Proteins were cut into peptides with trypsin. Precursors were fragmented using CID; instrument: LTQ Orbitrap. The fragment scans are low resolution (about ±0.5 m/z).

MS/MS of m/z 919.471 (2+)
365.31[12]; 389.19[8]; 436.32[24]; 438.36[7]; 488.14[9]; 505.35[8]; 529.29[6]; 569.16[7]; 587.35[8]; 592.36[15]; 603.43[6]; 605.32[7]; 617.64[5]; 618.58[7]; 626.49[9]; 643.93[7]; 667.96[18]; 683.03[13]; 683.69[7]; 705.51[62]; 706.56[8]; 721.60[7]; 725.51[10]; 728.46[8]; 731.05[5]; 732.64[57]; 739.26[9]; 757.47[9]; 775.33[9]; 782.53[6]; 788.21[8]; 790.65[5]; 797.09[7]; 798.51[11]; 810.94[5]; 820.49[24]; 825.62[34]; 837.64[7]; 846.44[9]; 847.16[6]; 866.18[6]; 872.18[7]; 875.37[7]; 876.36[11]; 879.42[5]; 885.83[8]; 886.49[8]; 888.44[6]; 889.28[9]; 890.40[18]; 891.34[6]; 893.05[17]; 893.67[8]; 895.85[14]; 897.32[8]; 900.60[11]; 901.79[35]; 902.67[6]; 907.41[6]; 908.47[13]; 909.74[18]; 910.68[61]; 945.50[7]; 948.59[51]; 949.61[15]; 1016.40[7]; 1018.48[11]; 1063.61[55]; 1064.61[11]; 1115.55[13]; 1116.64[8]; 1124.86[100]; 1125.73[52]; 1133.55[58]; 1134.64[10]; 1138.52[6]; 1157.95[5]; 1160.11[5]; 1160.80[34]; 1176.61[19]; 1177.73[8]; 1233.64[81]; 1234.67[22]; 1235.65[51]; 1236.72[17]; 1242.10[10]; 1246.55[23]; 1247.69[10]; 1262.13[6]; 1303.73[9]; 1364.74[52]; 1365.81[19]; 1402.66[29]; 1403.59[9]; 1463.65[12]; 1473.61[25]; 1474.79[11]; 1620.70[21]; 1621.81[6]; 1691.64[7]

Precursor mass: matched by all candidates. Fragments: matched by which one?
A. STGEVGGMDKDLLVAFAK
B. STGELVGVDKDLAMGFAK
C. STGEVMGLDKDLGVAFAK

C; STGEVMGLDKDLGVAFAK. The counts of b and y ions that match are 16 for A, 15 for B and 30 for C.

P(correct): 0.99
Ions assigned:
ion	m/z
y(3)	365.31
y(4)	436.32
b(6)-18	587.35
y(6)	592.36
b(6)	605.32
y(13)^2	683.03
y(7)	705.51
y(7) 13C	706.56
y(14)^2	732.64
b(8)-18	757.47
b(8)	775.33
y(15)^2	797.09
b(16)^2	810.94
y(8)	820.49
y(16)^2	825.62
b(17)^2	846.44
b(9)	890.40
b(9) 13C	891.34
p-18^2	910.68
y(9)	948.59
y(9) 13C	949.61
b(10)	1018.48
y(10)	1063.61
y(10) 13C	1064.61
b(11)-18	1115.55
b(11)	1133.55
b(11) 13C	1134.64
y(11)	1176.61
y(11) 13C	1177.73
y(12)	1233.64
y(12) 13C	1234.67
b(12)	1246.55
b(12) 13C	1247.69
b(13)	1303.73
y(13)	1364.74
y(13) 13C	1365.81
b(14)	1402.66
b(14) 13C	1403.59
b(15)	1473.61
b(15) 13C	1474.79
b(16)	1620.70
b(16) 13C	1621.81